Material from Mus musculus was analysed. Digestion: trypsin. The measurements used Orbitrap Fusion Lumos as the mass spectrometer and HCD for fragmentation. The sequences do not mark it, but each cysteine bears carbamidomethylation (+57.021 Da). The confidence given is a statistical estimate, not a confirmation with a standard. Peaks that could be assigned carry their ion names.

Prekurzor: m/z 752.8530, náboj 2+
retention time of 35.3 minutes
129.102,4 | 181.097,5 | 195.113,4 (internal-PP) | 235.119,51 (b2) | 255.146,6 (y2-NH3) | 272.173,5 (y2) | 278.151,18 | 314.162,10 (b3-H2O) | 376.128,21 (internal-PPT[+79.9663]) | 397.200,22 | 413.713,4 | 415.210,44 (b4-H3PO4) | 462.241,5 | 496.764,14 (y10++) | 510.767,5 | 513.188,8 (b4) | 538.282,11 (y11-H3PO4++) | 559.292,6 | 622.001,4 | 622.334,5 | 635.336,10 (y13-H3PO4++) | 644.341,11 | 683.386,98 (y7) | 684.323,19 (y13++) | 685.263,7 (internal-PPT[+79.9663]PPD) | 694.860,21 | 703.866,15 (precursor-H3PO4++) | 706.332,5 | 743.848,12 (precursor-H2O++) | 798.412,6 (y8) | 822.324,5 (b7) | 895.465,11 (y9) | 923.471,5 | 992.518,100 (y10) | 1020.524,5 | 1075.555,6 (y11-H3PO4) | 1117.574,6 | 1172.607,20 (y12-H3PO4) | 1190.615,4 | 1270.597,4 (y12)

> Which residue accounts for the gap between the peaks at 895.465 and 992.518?
Between the peaks lies a gap of 97.053, matching proline (P), for which the residue mass is 97.053.

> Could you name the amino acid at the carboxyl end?
Arginine (R)

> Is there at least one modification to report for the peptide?
Yes, the peptide has phosphorylation on T4.

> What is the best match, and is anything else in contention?
HPPT[+79.9663]PPDPSGGLPR
How sure: 99%